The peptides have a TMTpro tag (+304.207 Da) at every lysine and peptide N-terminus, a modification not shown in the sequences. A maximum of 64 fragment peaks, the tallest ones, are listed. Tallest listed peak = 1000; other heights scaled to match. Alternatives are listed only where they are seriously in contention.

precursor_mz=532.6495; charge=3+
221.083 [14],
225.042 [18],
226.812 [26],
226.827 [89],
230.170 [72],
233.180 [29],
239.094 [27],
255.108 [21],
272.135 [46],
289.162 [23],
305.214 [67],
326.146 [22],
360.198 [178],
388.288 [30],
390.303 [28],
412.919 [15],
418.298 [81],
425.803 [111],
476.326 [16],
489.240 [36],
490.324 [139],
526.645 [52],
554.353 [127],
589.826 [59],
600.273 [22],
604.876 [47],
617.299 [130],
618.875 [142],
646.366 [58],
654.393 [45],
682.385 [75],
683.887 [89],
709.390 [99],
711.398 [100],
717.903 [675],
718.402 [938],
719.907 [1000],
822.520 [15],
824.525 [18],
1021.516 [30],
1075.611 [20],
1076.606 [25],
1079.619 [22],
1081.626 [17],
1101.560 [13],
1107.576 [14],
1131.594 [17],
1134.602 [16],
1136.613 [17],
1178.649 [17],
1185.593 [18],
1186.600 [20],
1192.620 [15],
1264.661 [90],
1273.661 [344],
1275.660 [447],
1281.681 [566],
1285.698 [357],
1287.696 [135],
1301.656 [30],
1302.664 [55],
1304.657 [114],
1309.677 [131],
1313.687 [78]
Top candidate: LKEQEANR
Certainty: 99%
Mods: only the fixed ones
Formula: C56[13C]14H120N16[15N]4O21
Error: -1.3 ppm
Explained intensity: 18%
Cleavages seen: 6 of 7
Precursor neutral mass: 1594.927 Da
Stretches of unproven order: N7-R8
Explained peaks:
360.198,y3
618.875,b5++
490.324,b3++
617.299,y5
554.353,b4++
425.803,b2++
418.298,b1
305.214,cleaved tag
589.826,y7++
526.645,precursor-H2O+++
272.135,y2-NH3
654.393,b6++
489.240,y4
390.303,a1
289.162,y2
600.273,y5-NH3
1178.649,y7

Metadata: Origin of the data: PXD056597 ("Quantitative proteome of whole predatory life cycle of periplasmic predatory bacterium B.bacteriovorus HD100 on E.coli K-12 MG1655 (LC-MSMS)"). Origin (species): Bdellovibrio bacteriovorus HD100. Sample details: strain: HD100 and K-12 MG1655; material: cell pellet; genotype: wild type; medium: Ca/HEPES buffer. The digestion used trypsin. Recorded on Orbitrap Fusion Lumos.